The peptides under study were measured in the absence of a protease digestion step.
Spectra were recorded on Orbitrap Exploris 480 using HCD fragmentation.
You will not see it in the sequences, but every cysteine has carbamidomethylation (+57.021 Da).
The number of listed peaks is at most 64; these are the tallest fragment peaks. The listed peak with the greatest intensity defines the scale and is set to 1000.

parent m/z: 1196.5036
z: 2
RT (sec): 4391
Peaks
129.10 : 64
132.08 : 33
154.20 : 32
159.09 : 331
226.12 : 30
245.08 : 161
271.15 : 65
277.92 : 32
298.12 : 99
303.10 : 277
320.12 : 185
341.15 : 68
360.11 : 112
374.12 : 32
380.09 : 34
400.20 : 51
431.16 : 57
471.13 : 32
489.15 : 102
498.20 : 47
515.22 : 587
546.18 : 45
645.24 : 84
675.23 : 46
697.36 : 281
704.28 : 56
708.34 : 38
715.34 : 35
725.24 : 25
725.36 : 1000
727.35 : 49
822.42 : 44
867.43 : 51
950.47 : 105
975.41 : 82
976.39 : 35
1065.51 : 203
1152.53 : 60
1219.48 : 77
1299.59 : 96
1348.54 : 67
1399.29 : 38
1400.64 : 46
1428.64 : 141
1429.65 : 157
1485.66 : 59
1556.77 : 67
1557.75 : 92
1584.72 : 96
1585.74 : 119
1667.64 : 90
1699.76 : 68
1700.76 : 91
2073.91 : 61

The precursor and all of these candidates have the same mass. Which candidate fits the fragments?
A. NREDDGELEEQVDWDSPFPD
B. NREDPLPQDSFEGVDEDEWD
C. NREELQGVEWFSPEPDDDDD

B, peptide NREDPLPQDSFEGVDEDEWD.

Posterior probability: 99%
Assigned peaks:
159.09  imm(W)
226.12  int. PQ
245.08  int. ED
271.15  b(2)+
320.12  y(2)+
341.15  int. PQD
360.11  int. DED
374.12  int. EDE
400.20  b(3)+
431.16  y(3)-H2O+
489.15  int. DEDE
498.20  b(4)-NH3+
515.22  b(4)+
546.18  y(4)-H2O+
675.23  y(5)-H2O+
697.36  a(6)+
708.34  b(6)-NH3+
725.36  b(6)+
822.42  b(7)+
950.47  b(8)+
1065.51  b(9)+
1152.53  b(10)+
1299.59  b(11)+
1400.64  a(12)+
1428.64  b(12)+
1429.65  b(12)+ isotope
1485.66  b(13)+
1584.72  b(14)+
1667.64  y(14)+
1699.76  b(15)+
1700.76  b(15)+ isotope